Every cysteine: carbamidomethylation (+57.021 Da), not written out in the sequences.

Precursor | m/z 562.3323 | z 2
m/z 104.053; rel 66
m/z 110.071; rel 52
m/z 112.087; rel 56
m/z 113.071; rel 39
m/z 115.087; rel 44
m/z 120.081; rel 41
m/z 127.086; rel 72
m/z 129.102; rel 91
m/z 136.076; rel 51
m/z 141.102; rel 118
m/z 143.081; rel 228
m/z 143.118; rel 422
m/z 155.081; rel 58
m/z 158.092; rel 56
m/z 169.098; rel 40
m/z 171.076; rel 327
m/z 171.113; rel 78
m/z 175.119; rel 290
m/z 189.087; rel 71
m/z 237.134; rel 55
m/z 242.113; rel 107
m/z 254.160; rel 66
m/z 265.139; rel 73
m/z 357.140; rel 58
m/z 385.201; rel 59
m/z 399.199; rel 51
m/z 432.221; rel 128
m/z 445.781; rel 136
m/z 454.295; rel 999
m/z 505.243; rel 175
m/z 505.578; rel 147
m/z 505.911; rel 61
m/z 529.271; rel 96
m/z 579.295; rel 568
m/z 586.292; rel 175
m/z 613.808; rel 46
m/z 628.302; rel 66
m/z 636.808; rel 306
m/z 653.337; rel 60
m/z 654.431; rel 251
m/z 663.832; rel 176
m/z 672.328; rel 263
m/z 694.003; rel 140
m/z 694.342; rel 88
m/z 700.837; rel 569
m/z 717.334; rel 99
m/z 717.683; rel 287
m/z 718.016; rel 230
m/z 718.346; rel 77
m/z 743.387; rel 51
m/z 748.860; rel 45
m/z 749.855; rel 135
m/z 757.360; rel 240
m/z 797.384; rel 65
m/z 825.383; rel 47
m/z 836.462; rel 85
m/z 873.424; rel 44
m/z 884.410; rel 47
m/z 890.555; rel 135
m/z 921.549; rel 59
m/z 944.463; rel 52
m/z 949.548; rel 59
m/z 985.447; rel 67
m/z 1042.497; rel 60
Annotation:
* 112.087 = imm(R-NH3)
* 158.092 = y(1)-NH3
* 175.119 = y(1)
* 189.087 = a(2)
* 445.781 = y(8)-NH3^2
* 454.295 = y(8)^2
* 654.431 = y(6)
* 836.462 = b(8)
* 890.555 = y(8)-NH3
* 921.549 = a(9)
* 949.548 = b(9)
Leading candidate: SEPRPGVLLR (prob. 0.90)
Monoisotopic mass: 1122.6509 Da
Precursor error: -0.8 ppm
Matched intensity: 24%
Cleavages seen: 4 of 9
Source protein: Coagulation factor VII (F7, P08709)
Precursor neutral mass: 1122.650 Da
Residues whose order the peaks leave open: S1-E2, P3-R4, P5-L8

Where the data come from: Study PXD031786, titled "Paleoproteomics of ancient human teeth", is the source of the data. The biological material was derived from Homo sapiens. Recorded for this sample: material: ancient tooth. The digestion used trypsin. These spectra were measured on Orbitrap Exploris 480.